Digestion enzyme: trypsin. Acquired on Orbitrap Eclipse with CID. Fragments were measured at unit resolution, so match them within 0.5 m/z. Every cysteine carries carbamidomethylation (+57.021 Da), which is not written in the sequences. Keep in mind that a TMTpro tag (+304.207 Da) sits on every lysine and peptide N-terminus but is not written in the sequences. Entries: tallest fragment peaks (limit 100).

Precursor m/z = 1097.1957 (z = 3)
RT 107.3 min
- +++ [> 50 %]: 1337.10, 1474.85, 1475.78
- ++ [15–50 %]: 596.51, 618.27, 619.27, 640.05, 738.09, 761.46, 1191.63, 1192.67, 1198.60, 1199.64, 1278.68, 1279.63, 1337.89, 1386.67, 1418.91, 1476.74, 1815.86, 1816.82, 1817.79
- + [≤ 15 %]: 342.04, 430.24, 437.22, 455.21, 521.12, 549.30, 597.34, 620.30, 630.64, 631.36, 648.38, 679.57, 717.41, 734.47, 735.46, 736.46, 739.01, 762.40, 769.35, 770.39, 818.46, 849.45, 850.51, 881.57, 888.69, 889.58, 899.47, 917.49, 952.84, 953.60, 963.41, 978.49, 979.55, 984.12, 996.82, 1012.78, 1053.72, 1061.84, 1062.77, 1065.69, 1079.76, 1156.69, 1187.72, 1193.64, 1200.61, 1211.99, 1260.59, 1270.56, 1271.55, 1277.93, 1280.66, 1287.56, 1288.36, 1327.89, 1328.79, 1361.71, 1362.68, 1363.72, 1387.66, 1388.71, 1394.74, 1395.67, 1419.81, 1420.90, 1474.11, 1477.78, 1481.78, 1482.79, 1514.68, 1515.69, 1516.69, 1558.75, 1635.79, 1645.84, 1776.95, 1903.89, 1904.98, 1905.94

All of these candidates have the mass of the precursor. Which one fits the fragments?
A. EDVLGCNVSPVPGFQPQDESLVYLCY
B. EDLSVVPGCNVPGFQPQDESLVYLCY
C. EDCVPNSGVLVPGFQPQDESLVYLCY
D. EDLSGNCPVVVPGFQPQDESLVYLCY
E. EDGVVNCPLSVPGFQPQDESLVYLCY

Best fit: A

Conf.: confident
Identified fragments:
1474.85	b24++ or b11
1337.10	b22++
1191.63	b8
738.09	b11++
1278.68	b9
618.27	y4
1192.67	b8 isotope
1279.63	b9 isotope
596.51	b8++
640.05	b9++
1815.86	y15
761.46	b4
1386.67	y11
619.27	y4 isotope
952.84	b15++
1387.66	y11 isotope
888.69	b14++
648.38	b3
455.21	y3
1287.56	b21++
978.49	b6
342.04	y2
818.46	b5
1904.98	b15 isotope
437.22	y3-H2O
717.41	y5
762.40	b4 isotope
1903.89	b15
1515.69	y12 isotope
979.55	b6 isotope
1514.68	y12
1260.59	b9-H2O
549.30	b2
917.49	y7